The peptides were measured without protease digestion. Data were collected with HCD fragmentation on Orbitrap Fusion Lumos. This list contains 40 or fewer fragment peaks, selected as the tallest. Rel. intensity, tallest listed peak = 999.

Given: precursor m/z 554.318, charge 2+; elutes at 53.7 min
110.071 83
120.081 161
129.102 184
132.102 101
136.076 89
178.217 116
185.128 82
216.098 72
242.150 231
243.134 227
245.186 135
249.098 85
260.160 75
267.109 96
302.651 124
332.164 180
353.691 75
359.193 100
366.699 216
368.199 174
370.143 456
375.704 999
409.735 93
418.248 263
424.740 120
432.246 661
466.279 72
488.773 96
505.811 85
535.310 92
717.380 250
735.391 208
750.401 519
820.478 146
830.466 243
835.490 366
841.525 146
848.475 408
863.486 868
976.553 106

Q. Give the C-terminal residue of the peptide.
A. L/I = leucine or isoleucine.

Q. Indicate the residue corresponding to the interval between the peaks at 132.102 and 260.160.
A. For a gap of 128.058, the match is glutamine (Q), with residue mass 128.059.

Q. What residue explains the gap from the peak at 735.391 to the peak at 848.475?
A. The residue mass of leucine or isoleucine (L/I) is 113.084, which matches the gap of 113.084.

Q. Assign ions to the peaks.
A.
y1	132.10
y2	260.16
y7	841.53
b2	267.11
b6	735.39
b6^2+	368.20
b7	848.48
b7^2+	424.74
b8^2+	488.77
y2-H2O	242.15
y2-NH3	243.13
b2-H2O	249.10
b5-H2O^2+	302.65
b6-H2O	717.38
b6-H2O^2+	359.19
b7-H2O	830.47
a7	820.48
Imm-H	110.07

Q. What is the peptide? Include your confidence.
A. EHQRALIQL
Match confidence: 99%
Alternative assignments: none

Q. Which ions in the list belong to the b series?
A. b2, b6, b7 and b8.

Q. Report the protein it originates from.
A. Integrator complex subunit 10 (INTS10, Q9NVR2), residues 491 to 499.

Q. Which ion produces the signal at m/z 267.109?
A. Peak m/z 267.109 -> b2: the first 2 residues (EH), charge 1+.